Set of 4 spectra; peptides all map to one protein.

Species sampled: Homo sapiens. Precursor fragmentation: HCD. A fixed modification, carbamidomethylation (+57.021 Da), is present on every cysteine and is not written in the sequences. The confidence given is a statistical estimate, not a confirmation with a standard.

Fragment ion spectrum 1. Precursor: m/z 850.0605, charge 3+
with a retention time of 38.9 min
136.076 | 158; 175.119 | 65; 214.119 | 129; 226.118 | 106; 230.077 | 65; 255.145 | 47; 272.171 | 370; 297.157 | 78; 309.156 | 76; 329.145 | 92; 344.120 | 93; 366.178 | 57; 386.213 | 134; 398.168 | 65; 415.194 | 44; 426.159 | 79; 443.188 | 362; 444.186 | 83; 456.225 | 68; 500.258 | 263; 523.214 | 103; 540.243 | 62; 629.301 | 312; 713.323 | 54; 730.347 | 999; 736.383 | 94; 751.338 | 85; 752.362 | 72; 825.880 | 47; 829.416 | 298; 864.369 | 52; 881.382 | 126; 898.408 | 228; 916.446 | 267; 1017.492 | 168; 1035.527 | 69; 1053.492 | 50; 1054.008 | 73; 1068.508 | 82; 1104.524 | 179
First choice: VNDNPPNFPQASYSTSVTENNPR [99%]
Fragment matches: 136.076 = imm(Y); 175.119 = y1; 214.119 = b2; 226.118 = int. PQ; 230.077 = int. ND; 255.145 = y2-17; 272.171 = y2; 297.157 = int. PQA; 309.156 = int. NPP; 329.145 = b3; 344.120 = int. NDN; 386.213 = y3; 415.194 = a4; 426.159 = b4-17; 443.188 = b4; 456.225 = int. PPNF; 500.258 = y4; 523.214 = b5-17; 540.243 = b5; 629.301 = y5; 713.323 = y13^2; 730.347 = y6; 751.338 = b7; 825.880 = y15^2; 829.416 = y7; 881.382 = b8-17; 898.408 = b8; 916.446 = y8; 1017.492 = y9; 1053.492 = y19^2; 1104.524 = y10

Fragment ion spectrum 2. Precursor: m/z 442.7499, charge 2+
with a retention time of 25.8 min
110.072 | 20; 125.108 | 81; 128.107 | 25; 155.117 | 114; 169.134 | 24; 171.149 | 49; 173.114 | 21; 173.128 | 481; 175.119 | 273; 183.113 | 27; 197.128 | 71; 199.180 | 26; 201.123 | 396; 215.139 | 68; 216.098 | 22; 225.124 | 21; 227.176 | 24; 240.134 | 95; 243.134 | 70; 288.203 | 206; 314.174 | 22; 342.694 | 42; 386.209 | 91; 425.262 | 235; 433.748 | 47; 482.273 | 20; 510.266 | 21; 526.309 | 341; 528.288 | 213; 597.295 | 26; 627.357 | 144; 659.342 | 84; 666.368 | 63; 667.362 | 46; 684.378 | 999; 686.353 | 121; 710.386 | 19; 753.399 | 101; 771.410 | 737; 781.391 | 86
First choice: LSGTTHIR [99%]
Fragment matches: 110.072 = imm(H); 173.128 = a2; 175.119 = y1; 183.113 = b2-18; 201.123 = b2; 240.134 = b3-18; 288.203 = y2; 342.694 = y6^2; 386.209 = y7^2; 425.262 = y3; 433.748 = p-18^2; 526.309 = y4; 597.295 = b6; 627.357 = y5; 666.368 = y6-18; 684.378 = y6; 710.386 = b7; 753.399 = y7-18; 771.410 = y7

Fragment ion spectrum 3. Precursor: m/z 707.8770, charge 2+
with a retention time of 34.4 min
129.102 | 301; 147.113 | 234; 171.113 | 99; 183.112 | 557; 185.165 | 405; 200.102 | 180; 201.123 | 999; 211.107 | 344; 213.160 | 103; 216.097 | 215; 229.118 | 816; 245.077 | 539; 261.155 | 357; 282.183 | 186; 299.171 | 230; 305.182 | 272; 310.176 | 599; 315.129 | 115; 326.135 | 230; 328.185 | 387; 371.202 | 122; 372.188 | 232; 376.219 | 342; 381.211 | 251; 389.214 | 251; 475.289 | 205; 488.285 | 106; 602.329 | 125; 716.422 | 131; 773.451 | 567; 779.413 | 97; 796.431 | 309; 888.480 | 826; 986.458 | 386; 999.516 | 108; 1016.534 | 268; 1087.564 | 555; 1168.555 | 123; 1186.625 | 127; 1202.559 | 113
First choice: EVVAQDGGALVASAK [99%]
Fragment matches: 129.102 = y1-18; 147.113 = y1; 171.113 = int. VA; 185.165 = int. LV-28; 200.102 = int. AQ; 201.123 = a2; 211.107 = b2-18; 213.160 = int. LV; 229.118 = b2; 299.171 = int. VAQ; 305.182 = y3; 310.176 = b3-18; 315.129 = int. AQD; 328.185 = b3; 376.219 = y4; 381.211 = b4-18; 475.289 = y5; 716.422 = y8; 773.451 = y9; 888.480 = y10; 999.516 = y11-17; 1016.534 = y11; 1087.564 = y12; 1186.625 = y13

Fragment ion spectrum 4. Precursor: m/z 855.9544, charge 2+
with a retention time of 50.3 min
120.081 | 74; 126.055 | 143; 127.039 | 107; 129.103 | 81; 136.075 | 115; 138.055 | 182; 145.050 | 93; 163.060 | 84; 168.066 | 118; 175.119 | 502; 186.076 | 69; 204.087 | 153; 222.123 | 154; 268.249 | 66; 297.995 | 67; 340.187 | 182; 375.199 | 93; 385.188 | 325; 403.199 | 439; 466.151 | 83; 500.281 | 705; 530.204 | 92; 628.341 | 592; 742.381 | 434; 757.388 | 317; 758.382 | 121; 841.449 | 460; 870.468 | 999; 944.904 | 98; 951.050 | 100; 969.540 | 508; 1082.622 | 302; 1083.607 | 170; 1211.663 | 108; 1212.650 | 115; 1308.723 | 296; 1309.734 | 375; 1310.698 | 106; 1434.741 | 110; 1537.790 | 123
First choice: [-17.0265]-QKYPELVLEQPLDR [99%]
Fragment matches: 136.075 = imm(Y); 175.119 = y1; 222.123 = b2-18; 340.187 = int. PEL; 375.199 = a3; 385.188 = b3-18; 403.199 = b3; 500.281 = y4; 628.341 = y5; 742.381 = b6; 757.388 = y6; 841.449 = b7; 870.468 = y7; 969.540 = y8; 1082.622 = y9; 1211.663 = y10; 1308.723 = y11; 1309.734 = y11 13C

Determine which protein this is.
Protocadherin gamma-A5 (PCDHGA5, Q9Y5G8).

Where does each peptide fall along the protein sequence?
QKYPELVLEQPLDR (189-202), LSGTTHIR (222-229), EVVAQDGGALVASAK (318-332), VNDNPPNFPQASYSTSVTENNPR (445-467).

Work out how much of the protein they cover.
They cover 6% of the protein, 60 of its 931 residues.